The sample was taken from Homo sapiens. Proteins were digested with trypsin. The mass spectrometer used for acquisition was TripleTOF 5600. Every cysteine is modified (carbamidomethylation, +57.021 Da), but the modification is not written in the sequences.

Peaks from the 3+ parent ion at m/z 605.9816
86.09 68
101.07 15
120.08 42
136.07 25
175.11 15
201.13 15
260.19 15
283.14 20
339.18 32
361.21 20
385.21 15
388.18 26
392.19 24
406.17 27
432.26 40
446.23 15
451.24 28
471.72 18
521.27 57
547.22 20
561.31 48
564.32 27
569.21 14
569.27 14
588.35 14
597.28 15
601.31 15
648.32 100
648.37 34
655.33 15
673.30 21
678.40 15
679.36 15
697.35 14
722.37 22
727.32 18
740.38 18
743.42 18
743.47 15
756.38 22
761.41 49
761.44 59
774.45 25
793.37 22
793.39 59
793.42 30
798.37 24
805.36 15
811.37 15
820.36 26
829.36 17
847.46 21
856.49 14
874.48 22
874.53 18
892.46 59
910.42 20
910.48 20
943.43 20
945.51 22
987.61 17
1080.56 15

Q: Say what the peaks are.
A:
ion	m/z
internal-GPQ	283.14
y3	361.21
y4	432.26
b5	547.22
y5	561.31
y6	648.32
y7	761.41
b8	829.36
y8-H2O	856.49
y8	874.48

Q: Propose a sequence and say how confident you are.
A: TMQGEGPQLLLSEAVSR
Est. probability: 0.99

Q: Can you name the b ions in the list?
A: b5 and b8.

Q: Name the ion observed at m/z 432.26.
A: Assignment for m/z 432.26: y4, i.e. the last 4 residues (AVSR), charge 1+.